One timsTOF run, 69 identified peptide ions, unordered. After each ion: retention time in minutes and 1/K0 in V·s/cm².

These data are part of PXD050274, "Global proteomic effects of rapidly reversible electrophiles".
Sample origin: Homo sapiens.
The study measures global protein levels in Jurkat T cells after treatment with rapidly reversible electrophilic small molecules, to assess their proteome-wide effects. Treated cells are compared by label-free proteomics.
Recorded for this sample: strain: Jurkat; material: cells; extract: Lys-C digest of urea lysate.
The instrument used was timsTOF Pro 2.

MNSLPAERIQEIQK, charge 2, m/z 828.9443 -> 1/K0 1.078, RT 26.1 min
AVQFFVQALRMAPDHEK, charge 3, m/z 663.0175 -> 1/K0 0.917, RT 36.6 min
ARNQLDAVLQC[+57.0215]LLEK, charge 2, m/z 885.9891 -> 1/K0 1.151, RT 44.7 min
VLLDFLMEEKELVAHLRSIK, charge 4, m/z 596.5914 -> 1/K0 0.822, RT 46.0 min
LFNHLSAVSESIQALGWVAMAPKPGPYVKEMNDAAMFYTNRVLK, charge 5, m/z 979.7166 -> 1/K0 1.176, RT 49.5 min
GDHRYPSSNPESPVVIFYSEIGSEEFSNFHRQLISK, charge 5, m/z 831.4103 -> 1/K0 1.049, RT 43.6 min
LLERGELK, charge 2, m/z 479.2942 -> 1/K0 0.856, RT 19.0 min
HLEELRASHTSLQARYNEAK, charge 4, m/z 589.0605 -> 1/K0 0.901, RT 20.0 min
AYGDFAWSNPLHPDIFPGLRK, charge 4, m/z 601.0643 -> 1/K0 0.873, RT 40.8 min
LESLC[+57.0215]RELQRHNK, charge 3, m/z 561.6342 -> 1/K0 0.812, RT 19.4 min
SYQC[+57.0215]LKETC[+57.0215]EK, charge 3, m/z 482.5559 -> 1/K0 0.770, RT 16.6 min
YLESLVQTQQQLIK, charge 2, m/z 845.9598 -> 1/K0 1.087, RT 36.2 min
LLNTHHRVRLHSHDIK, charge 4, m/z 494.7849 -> 1/K0 0.792, RT 14.2 min
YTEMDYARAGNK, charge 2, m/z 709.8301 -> 1/K0 1.005, RT 19.5 min
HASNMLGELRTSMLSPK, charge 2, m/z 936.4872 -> 1/K0 1.221, RT 31.6 min
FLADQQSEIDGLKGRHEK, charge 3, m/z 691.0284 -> 1/K0 0.924, RT 22.8 min
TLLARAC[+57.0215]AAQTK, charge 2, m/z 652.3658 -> 1/K0 0.990, RT 19.5 min
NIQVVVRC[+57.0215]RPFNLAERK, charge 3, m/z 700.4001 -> 1/K0 0.910, RT 26.5 min
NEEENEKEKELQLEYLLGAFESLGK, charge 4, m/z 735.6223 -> 1/K0 0.949, RT 48.0 min
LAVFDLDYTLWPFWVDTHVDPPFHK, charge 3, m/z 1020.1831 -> 1/K0 1.109, RT 54.0 min
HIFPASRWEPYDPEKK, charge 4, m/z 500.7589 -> 1/K0 0.796, RT 26.8 min
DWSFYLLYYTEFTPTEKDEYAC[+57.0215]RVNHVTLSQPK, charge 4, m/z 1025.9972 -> 1/K0 1.084, RT 44.9 min
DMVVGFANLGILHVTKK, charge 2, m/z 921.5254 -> 1/K0 1.206, RT 39.5 min
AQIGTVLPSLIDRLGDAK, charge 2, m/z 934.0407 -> 1/K0 1.202, RT 42.2 min
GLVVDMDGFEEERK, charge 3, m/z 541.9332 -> 1/K0 0.823, RT 32.1 min
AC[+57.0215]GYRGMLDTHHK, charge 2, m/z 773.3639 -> 1/K0 1.012, RT 17.2 min
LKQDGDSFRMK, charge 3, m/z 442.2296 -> 1/K0 0.763, RT 17.8 min
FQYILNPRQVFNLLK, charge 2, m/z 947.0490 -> 1/K0 1.234, RT 46.9 min
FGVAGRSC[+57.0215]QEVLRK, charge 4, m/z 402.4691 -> 1/K0 0.742, RT 20.4 min
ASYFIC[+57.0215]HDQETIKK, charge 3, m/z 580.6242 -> 1/K0 0.827, RT 21.8 min
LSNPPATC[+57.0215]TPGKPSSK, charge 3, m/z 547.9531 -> 1/K0 0.866, RT 16.6 min
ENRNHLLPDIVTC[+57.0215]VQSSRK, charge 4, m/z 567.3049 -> 1/K0 0.876, RT 28.8 min
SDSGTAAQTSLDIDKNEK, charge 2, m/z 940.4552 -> 1/K0 1.123, RT 20.9 min
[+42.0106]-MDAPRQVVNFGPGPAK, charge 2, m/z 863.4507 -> 1/K0 1.118, RT 33.2 min
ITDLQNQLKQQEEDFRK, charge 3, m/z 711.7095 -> 1/K0 0.938, RT 28.5 min
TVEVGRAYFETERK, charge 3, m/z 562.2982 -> 1/K0 0.857, RT 23.2 min
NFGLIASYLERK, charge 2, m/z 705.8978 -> 1/K0 1.035, RT 37.8 min
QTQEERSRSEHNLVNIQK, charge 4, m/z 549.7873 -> 1/K0 0.846, RT 17.1 min
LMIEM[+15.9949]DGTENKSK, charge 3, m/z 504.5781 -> 1/K0 0.799, RT 19.5 min
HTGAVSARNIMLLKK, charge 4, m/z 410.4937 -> 1/K0 0.718, RT 22.5 min
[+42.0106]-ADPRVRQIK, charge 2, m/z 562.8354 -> 1/K0 0.901, RT 18.1 min
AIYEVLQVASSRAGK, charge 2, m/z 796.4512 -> 1/K0 1.093, RT 32.0 min
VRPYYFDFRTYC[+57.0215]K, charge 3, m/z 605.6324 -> 1/K0 0.885, RT 30.8 min
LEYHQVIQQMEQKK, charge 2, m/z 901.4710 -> 1/K0 1.164, RT 26.8 min
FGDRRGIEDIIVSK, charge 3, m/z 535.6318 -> 1/K0 0.792, RT 28.5 min
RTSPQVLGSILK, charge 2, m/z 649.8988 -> 1/K0 0.981, RT 29.4 min
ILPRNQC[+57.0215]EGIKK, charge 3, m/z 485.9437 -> 1/K0 0.759, RT 15.5 min
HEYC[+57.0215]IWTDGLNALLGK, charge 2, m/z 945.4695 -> 1/K0 1.193, RT 45.6 min
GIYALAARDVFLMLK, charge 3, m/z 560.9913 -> 1/K0 0.840, RT 46.7 min
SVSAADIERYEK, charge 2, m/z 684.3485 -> 1/K0 1.007, RT 24.9 min
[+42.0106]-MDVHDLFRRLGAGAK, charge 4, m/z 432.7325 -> 1/K0 0.778, RT 39.2 min
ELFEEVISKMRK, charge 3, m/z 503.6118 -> 1/K0 0.774, RT 35.1 min
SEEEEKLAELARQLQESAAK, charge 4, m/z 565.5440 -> 1/K0 0.784, RT 37.9 min
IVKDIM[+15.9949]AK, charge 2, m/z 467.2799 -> 1/K0 0.824, RT 19.5 min
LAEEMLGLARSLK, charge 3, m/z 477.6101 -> 1/K0 0.800, RT 35.8 min
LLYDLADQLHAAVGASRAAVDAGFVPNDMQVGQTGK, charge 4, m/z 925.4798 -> 1/K0 1.135, RT 44.9 min
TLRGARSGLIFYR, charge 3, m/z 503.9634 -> 1/K0 0.847, RT 22.0 min
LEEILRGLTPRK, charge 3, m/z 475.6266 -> 1/K0 0.784, RT 27.8 min
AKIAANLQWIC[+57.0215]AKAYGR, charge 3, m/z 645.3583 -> 1/K0 0.935, RT 18.2 min
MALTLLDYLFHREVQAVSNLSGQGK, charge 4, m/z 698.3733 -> 1/K0 0.908, RT 51.4 min
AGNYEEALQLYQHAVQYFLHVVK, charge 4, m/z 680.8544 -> 1/K0 0.909, RT 53.9 min
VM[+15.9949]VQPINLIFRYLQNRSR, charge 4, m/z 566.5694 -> 1/K0 0.819, RT 44.7 min
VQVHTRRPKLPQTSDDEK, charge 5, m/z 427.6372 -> 1/K0 0.751, RT 15.9 min
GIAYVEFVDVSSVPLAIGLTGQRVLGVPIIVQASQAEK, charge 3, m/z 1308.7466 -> 1/K0 1.198, RT 56.2 min
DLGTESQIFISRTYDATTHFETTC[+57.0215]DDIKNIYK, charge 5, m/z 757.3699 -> 1/K0 0.985, RT 42.9 min
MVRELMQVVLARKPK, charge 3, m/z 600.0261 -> 1/K0 0.865, RT 31.2 min
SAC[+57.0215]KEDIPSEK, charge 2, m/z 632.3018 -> 1/K0 0.889, RT 15.1 min
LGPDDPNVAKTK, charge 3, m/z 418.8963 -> 1/K0 0.735, RT 18.2 min
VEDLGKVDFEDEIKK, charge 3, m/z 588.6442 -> 1/K0 0.867, RT 28.7 min